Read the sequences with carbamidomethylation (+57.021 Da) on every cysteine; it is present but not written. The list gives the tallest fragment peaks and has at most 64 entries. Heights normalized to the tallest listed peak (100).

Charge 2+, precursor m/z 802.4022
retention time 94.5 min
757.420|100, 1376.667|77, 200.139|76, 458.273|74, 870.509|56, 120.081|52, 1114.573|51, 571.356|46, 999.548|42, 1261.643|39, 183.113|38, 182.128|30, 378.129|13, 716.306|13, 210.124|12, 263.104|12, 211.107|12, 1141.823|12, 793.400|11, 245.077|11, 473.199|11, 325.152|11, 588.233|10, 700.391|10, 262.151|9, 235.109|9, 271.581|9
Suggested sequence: QVDFDELGELPVSR
Confidence: 0.99
Modifications: none
Calculated mass: 1602.7890 Da
Precursor error: +0.6 ppm
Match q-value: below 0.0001
Measured neutral mass: 1602.790 Da
Fragment annotation:
757.420  y7
1376.667  y12
200.139  a2
458.273  y4
870.509  y8
120.081  F immonium
1114.573  y10
571.356  y5
999.548  y9
1261.643  y11
378.129  internal-DFD
210.124  b2-H2O
263.104  internal-DF
211.107  b2-NH3
793.400  precursor-H2O++
245.077  internal-DE
473.199  b4-NH3
325.152  b3-H2O
588.233  b5-NH3
262.151  y2
235.109  internal-DF-CO

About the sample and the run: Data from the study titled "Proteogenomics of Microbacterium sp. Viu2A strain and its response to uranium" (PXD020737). Sample organism: Microbacterium sp. Sample conditions: strain: Viu2A. Digest: trypsin. MS used: Q Exactive HF.